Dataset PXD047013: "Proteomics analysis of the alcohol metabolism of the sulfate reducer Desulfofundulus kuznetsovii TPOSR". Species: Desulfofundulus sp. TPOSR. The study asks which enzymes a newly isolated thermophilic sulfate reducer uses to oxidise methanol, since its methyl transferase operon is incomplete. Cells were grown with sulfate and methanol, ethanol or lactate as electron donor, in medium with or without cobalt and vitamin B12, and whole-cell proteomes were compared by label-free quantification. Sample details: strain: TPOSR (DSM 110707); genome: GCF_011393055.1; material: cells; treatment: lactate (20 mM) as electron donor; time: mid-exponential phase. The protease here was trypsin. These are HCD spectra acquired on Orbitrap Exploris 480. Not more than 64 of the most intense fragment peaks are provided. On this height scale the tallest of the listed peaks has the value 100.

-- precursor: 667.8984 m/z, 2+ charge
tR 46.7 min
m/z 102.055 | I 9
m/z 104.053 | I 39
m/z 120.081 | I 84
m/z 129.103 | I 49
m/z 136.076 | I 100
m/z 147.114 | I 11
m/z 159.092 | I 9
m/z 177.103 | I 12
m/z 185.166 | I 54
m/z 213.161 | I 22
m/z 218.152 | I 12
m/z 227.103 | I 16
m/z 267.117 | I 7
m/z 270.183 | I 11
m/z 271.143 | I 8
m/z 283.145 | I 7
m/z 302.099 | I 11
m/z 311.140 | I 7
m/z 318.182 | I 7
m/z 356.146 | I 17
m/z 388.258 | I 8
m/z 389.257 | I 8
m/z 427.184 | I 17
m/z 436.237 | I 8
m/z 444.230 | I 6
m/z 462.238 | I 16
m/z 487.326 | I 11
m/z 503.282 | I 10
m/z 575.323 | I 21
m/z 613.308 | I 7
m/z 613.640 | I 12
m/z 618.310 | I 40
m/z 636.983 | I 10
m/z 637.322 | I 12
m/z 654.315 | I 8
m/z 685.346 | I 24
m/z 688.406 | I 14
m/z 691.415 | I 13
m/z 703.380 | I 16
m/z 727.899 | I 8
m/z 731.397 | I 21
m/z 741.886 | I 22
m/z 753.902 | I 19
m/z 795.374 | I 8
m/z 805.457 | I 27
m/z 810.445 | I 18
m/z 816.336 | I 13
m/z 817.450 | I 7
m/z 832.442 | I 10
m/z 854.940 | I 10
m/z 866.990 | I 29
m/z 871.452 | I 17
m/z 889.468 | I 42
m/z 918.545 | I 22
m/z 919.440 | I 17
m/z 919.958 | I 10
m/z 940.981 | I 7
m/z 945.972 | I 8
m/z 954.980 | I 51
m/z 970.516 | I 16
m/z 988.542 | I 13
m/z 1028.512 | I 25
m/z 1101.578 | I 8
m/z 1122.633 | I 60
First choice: VIGFLNGFGGLIK - 99%
Modified residues: none | Calculated monoisotopic mass: 1333.7758 Da | Precursor error: +4.8 ppm | Share of listed intensity explained: 30% | Bonds covered: 7 of 12 | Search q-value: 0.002 | From protein: ATP-dependent 6-phosphofructokinase (pfkA, A0A1M6DFJ2) | Protein positions: 41-53 | Observed mass: 1333.782 Da
What each peak is: 120.08 immonium F; 129.10 y1-H2O; 147.11 y1; 185.17 a2; 213.16 b2; 270.18 b3; 318.18 IGF internal; 487.33 y5; 691.42 y7; 805.46 y8; 918.55 y9; 1122.63 y11